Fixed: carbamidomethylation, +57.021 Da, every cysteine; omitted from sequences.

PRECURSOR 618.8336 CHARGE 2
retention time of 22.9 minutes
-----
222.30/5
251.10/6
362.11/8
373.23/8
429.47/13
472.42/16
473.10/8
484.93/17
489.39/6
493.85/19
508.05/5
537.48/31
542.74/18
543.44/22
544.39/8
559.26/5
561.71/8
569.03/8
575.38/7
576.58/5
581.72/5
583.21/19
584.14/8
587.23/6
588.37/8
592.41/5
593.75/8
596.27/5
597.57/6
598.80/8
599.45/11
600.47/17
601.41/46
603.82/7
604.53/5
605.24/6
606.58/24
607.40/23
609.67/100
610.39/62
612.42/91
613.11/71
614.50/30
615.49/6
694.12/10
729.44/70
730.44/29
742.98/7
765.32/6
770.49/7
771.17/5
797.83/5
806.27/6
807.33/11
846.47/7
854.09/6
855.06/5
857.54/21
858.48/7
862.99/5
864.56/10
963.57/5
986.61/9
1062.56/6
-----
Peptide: YSEKDAAVVVR (confidence 0.99)
PTMs: none; Calculated mass: 1235.6510 Da; Order not fixed by the main ion series: none
Ions assigned: b2 = 251.10; b3-H2O = 362.11; y3 = 373.23; y8^2 = 429.47; y4 = 472.42; y9-H2O^2 = 484.93; y9^2 = 493.85; y10^2 = 537.48; y5 = 543.44; y5 13C = 544.39; b5-H2O = 605.24; precursor-H2O^2 = 609.67; y6 = 614.50; y6 13C = 615.49; y7 = 729.44; y7 13C = 730.44; b7 = 765.32; b8-H2O = 846.47; y8 = 857.54; y8 13C = 858.48; b8 = 864.56; b9 = 963.57; y9 = 986.61; b10 = 1062.56

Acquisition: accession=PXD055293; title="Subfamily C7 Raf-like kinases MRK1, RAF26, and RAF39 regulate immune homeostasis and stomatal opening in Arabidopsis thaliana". Derived from Arabidopsis thaliana. Conditions of this sample: extract: anti-GFP immunoprecipitation. The peptides result from digestion with trypsin. Data acquired on Orbitrap Fusion. Fragment masses are of low resolution, good to about 0.5 m/z.